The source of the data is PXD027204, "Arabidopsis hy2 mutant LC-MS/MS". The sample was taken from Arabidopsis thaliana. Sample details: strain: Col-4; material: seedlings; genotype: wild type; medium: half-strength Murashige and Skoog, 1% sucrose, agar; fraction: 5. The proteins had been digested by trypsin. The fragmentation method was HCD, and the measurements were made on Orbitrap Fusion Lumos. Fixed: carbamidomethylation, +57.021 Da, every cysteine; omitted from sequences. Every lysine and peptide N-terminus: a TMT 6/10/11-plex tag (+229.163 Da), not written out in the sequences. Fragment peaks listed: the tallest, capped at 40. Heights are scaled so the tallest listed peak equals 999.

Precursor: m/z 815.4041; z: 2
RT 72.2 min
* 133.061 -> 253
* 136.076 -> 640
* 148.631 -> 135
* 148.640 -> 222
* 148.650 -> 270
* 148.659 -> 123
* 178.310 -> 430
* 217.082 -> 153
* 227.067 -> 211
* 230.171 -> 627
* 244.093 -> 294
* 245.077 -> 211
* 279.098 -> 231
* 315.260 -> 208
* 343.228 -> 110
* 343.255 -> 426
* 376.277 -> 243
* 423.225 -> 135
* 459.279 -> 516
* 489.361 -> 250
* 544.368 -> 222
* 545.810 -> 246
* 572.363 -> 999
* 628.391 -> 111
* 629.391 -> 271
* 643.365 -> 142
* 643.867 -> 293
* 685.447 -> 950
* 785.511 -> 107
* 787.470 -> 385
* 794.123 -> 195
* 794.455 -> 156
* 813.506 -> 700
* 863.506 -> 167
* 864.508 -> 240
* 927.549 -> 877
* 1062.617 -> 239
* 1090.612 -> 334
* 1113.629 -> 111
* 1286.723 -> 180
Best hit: TQILQNYYDEN
Estimated confidence: 65%
Not ruled out: TQLLQNYYDEN 35%
The I/L forms fit the peaks equally well.
Observed mass: 1628.794 Da
Identified fragments for the leading candidate: {"b3": 572.363, "b4": 685.447, "b6": 927.549, "b5": 813.506, "immonium Y": 136.076, "cleaved tag": 230.171, "b2": 459.279, "b7": 1090.612, "y2-H2O": 244.093, "y1": 133.061, "a7": 1062.617, "internal YD": 279.098, "a3": 544.368, "y2-NH3": 245.077, "a5": 785.511}